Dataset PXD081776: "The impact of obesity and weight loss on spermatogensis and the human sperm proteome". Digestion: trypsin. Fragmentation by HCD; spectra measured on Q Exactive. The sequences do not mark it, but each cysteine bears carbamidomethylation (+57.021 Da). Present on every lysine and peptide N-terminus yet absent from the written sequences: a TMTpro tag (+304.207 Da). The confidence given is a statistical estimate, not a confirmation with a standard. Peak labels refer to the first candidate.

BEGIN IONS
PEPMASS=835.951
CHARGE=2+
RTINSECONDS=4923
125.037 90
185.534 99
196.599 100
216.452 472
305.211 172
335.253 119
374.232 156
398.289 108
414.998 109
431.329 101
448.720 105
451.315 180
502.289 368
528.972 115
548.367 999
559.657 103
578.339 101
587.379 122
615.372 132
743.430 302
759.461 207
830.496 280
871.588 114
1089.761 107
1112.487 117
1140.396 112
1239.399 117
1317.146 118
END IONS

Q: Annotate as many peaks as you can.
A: 451.315 = y1; 502.289 = b2-H3PO4; 548.367 = y2; 615.372 = b3-H3PO4; 743.430 = b4-H3PO4; 759.461 = y4; 830.496 = y5

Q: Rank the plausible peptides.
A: S[Phospho]QIQAPNPK
Confidence in the match: 99%
Could also be: none found

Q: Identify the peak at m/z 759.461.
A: Peak m/z 759.461 -> y4: the last 4 residues (PNPK), charge 1+.

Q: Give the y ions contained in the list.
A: y1, y2, y4 and y5.

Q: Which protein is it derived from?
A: Semenogelin-1 (SEMG1, P04279), residues 386 to 394.